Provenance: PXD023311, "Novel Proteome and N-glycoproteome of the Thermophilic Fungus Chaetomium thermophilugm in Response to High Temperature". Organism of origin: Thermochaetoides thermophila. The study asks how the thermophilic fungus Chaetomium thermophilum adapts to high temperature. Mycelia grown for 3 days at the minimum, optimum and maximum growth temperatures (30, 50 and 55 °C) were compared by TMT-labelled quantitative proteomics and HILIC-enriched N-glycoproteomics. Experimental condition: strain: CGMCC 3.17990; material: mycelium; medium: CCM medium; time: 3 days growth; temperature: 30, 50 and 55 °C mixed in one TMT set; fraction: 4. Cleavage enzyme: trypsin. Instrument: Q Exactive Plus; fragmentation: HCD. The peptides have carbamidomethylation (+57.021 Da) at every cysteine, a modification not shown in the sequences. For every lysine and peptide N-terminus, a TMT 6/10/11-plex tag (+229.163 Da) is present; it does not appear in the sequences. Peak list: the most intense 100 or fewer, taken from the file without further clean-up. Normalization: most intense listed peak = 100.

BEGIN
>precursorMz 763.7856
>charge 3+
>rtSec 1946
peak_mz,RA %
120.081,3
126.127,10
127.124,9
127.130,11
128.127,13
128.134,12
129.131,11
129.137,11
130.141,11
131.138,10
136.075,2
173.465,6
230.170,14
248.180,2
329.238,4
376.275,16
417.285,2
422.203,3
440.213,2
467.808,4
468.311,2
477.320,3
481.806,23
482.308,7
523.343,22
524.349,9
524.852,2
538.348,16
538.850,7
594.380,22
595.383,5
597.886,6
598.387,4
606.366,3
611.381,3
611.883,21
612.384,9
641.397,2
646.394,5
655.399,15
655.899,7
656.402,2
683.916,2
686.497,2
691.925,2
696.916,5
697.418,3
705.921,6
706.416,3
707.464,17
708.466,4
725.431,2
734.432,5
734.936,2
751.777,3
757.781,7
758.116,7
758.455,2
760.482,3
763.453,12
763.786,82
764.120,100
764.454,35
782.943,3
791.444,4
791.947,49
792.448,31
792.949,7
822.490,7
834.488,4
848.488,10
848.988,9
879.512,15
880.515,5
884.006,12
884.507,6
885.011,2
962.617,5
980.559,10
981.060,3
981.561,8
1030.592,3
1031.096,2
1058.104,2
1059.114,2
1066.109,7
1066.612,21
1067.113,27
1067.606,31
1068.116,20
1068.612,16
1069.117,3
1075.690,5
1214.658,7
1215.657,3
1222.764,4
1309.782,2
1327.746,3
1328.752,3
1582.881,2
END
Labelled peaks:
376.275: y1+
523.343: y2+
594.380: y3+
707.464: y4+
822.490: y5+
879.512: y6+
980.559: y7+
1214.658: y9+
1327.746: y10+
329.238: b1+
686.497: b2+
417.285: b3++
481.806: b4++
1075.690: b5+
538.348: b5++
1222.764: b6+
611.883: b6++
1309.782: b7+
655.399: b7++
705.921: b8++
734.432: b9++
1582.881: b10+
791.947: b10++
848.488: b11++
884.006: b12++
646.394: b7-H2O++
696.916: b8-H2O++
725.431: b9-H2O++
782.943: b10-H2O++
757.781: precursor-H2O+++
763.786: precursor+++
120.081: imm. F
230.170: tag ion
126.127: tag reporter
127.124: tag reporter
127.130: tag reporter
128.127: tag reporter
128.134: tag reporter
129.131: tag reporter
129.137: tag reporter
130.141: tag reporter
131.138: tag reporter
482.308: b4++ isotope
524.349: y2+ isotope
538.850: b5++ isotope
595.383: y3+ isotope
612.384: b6++ isotope
655.899: b7++ isotope
656.402: b7++ 2nd isotope
697.418: b8-H2O++ isotope
706.416: b8++ isotope
708.466: y4+ isotope
734.936: b9++ isotope
758.116: precursor-H2O+++ isotope
758.455: precursor-H2O+++ 2nd isotope
764.120: precursor+++ isotope
764.454: precursor+++ 2nd isotope
792.448: b10++ isotope
792.949: b10++ 2nd isotope
848.988: b11++ isotope
880.515: y6+ isotope
884.507: b12++ isotope
885.011: b12++ 2nd isotope
981.561: y7+ isotope
1215.657: y9+ isotope
1328.752: y10+ isotope
Top candidate: VKFELFSTGDLAFK - 99%
Calculated monoisotopic mass: 2288.3389 Da
Precursor error: -1.7 ppm
Matched intensity: 78%
Backbone bonds with an ion: 13 of 13
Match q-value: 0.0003
Organism: Chaetomium thermophilum